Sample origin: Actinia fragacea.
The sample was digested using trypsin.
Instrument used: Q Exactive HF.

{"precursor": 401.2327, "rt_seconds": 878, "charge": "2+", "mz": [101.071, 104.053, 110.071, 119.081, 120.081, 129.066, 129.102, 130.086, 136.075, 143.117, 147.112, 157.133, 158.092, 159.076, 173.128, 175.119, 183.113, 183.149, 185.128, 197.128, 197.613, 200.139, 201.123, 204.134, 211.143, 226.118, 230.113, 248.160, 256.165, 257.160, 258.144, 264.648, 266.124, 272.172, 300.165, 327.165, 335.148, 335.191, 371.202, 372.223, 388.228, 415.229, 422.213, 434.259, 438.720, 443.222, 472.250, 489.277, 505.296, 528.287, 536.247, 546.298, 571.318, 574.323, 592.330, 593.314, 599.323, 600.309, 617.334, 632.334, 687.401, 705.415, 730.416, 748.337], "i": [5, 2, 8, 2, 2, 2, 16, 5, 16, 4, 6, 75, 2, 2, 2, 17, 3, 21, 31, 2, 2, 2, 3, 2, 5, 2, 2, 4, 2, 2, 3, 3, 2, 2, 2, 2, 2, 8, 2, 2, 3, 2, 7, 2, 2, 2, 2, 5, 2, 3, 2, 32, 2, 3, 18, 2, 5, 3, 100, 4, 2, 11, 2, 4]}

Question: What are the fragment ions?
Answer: y1 = 175.119 | y3 = 388.228 | y4 = 489.277 | y5 = 546.298 | y6 = 617.334 | y7 = 730.416 | b2 = 185.128 | b3 = 256.165 | y1-NH3 = 158.092 | y2-NH3 = 257.160 | y3-NH3 = 371.202 | y4-NH3 = 472.250 | y5-H2O^2+ = 264.648 | y6-H2O = 599.323 | y6-NH3 = 600.309 | y6-H2O^2+ = 300.165 | a2 = 157.133 | int. AG-CO = 101.071 | int. AG = 129.066 | int. GT = 159.076 | int. AGT = 230.113

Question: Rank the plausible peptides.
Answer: ALAGTNVR, probability 0.99

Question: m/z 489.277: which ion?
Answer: The ion at m/z 489.277 is y4, corresponding to the last 4 residues (TNVR), charge 1+.

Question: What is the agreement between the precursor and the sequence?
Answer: The m/z calculates to 401.2325, so the error is +0.5 ppm.

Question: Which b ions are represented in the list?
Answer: b2 and b3.